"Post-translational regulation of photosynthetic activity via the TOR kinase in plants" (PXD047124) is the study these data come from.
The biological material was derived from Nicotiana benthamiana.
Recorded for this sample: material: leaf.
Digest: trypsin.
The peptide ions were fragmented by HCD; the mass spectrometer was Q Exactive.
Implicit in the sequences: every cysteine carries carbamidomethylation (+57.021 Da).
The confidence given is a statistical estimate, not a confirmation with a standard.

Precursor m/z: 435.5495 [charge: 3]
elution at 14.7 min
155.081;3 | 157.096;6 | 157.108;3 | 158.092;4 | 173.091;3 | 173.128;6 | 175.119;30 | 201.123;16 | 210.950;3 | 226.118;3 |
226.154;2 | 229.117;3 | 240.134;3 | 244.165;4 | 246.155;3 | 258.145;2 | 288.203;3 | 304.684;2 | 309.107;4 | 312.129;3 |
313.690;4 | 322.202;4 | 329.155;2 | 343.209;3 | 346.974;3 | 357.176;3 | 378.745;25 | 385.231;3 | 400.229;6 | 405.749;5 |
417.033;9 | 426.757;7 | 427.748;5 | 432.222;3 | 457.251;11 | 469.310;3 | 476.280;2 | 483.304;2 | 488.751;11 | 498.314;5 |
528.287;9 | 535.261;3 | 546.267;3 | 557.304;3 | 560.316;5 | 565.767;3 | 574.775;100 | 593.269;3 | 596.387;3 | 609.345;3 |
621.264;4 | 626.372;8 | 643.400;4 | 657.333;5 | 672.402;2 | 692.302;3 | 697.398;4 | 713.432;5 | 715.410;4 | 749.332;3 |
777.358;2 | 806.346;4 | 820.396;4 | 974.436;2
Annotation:
175.119,y1 +R
246.155,y2 +A
343.209,y3 +P
400.229,y4 +G
457.251,y5 +G
528.287,y6 +A
657.333,y7 +E
820.396,y8 +Y
488.751,y9^2 +R
546.267,y10^2 +D
574.775,y11^2 +G
157.096,b2 +GV
777.358,b7
565.767,b12^2
157.108,y1-H2O
158.092,y1-NH3
155.081,int GP
226.118,int GPA
329.155,int GDR
Ranking:
* GVGDRYEAGGPAR | almost certain
Modifications: none
Calculated mass: 1303.6269 Da
Intensity explained: 52%
Bond coverage: 11 of 12
Observed mass: 1303.627 Da
Residues the ladder does not order: G1-V2